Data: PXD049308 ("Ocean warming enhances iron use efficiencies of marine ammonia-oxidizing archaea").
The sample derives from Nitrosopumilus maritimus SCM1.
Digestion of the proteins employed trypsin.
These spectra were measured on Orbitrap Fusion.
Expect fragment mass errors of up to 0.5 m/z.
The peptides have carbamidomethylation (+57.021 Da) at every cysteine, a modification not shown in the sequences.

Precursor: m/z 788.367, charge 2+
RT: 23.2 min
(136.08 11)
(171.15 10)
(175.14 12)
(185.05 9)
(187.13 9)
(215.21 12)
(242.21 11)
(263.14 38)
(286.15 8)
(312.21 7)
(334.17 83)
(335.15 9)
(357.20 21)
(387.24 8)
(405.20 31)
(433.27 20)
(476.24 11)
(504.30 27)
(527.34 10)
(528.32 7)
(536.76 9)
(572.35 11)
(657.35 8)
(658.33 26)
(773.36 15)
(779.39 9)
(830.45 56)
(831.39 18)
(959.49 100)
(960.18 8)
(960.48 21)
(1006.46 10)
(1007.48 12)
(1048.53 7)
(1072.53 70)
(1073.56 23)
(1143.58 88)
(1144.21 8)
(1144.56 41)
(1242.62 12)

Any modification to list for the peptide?
None to report.

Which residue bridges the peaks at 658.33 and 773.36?
The residue mass of aspartate (D) is 115.03, which matches the gap of 115.03.

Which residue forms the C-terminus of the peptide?
R, that is, arginine.

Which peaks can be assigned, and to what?
175.14: y1, 312.21: y2, 527.34: y4, 658.33: y5, 773.36: y6, 830.45: y7, 959.49: y8, 1072.53: y9, 536.76: y9²⁺, 1143.58: y10, 572.35: y10²⁺, 1242.62: y11, 657.35: y12²⁺, 263.14: b2, 334.17: b3, 433.27: b4, 504.30: b5, 405.20: a4, 476.24: a5, 779.39: precursor-H2O²⁺, 831.39: y7 M+1, 1073.56: y9 M+1

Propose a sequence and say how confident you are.
FDAVAIEGDMSQHR
Match confidence: confident
Lower-ranked matches: -

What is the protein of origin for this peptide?
DEAD/DEAH box helicase domain protein (Nmar_1182, A9A5S3), residues 263 to 276.

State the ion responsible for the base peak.
At m/z 959.49 the ion is y8, which denotes the last 8 residues (EGDMSQHR), charge 1+.